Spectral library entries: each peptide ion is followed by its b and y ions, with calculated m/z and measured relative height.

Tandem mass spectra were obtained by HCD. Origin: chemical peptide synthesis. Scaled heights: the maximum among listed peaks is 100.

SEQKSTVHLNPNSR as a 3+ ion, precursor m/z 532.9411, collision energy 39
mz 175.119 abund 40 <y1>
mz 217.082 abund 37 <b2>
mz 237.127 abund 13 <y4^2>
mz 419.220 abund 37 <y7^2>
mz 449.225 abund 26 <b8^2>
mz 473.247 abund 100 <y4>
mz 519.278 abund 7 <y9^2>
mz 560.267 abund 9 <b5>
mz 562.788 abund 25 <b10^2>
mz 562.794 abund 25 <y10^2>
mz 587.290 abund 81 <y5>
mz 626.841 abund 7 <y11^2>
mz 661.315 abund 9 <b6>
mz 700.374 abund 82 <y6>
mz 760.384 abund 15 <b7>
mz 837.433 abund 40 <y7>
mz 936.501 abund 8 <y8>
mz 1037.549 abund 7 <y9>
mz 1124.569 abund 11 <b10>
mz 1124.581 abund 11 <y10>

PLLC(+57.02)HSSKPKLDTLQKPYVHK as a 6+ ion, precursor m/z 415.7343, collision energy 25
mz 147.113 abund 38 <y1>
mz 211.144 abund 27 <b2>
mz 284.172 abund 21 <y2>
mz 311.163 abund 18 <b5^2>
mz 322.182 abund 35 <y5^2>
mz 383.240 abund 43 <y3>
mz 398.195 abund 10 <b7^2>
mz 450.259 abund 21 <y7^2>
mz 459.583 abund 28 <b12^3>
mz 462.242 abund 11 <b8^2>
mz 493.266 abund 100 <b13^3>
mz 506.801 abund 11 <y8^2>
mz 530.961 abund 17 <b14^3>
mz 546.303 abund 19 <y4>
mz 574.816 abund 16 <b10^2>
mz 643.356 abund 63 <y5>

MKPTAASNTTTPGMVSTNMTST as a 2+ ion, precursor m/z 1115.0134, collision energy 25
mz 260.143 abund 19 <b2>
mz 553.229 abund 12 <y5>
mz 600.317 abund 12 <b6>
mz 741.308 abund 13 <y7>
mz 744.863 abund 10 <b15^2>
mz 895.924 abund 15 <b18^2>
mz 902.440 abund 19 <b9>
mz 961.444 abund 29 <b19^2>
mz 1003.488 abund 44 <b10>
mz 1104.535 abund 100 <b11>
mz 1125.491 abund 94 <y11>
mz 1226.539 abund 20 <y12>
mz 1389.650 abund 29 <b14>
mz 1488.719 abund 51 <b15>
mz 1575.750 abund 17 <b16>
mz 1676.798 abund 10 <b17>
mz 1969.884 abund 9 <y20>